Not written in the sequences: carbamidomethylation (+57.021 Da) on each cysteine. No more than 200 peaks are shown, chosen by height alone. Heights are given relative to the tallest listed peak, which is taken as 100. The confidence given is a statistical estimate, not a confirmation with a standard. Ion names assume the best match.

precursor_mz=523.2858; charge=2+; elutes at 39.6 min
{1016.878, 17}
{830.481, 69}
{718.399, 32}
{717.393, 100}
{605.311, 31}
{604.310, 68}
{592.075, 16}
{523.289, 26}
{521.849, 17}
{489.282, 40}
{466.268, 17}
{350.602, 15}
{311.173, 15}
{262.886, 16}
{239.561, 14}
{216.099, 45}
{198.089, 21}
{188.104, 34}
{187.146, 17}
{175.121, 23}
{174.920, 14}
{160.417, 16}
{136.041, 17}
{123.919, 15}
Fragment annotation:
ion	m/z
y1	175.121
a2	188.104
b2-H2O	198.089
b2	216.099
b3-H2O	311.173
y8++	466.268
y4	489.282
parent++	523.289
y5	604.310
y5 13C	605.311
y6	717.393
y6 13C	718.399
y7	830.481
Top hit: NTLLDKADR
Match probability: 99%
PTMs: none; Formula: C43H76N14O16; Theoretical neutral mass: 1044.5564 Da; Intensity explained: 75%; Bonds covered: 6 of 8; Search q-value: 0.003

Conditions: The peptides come from proteins digested with trypsin. Acquisition: HCD on Orbitrap Exploris 480.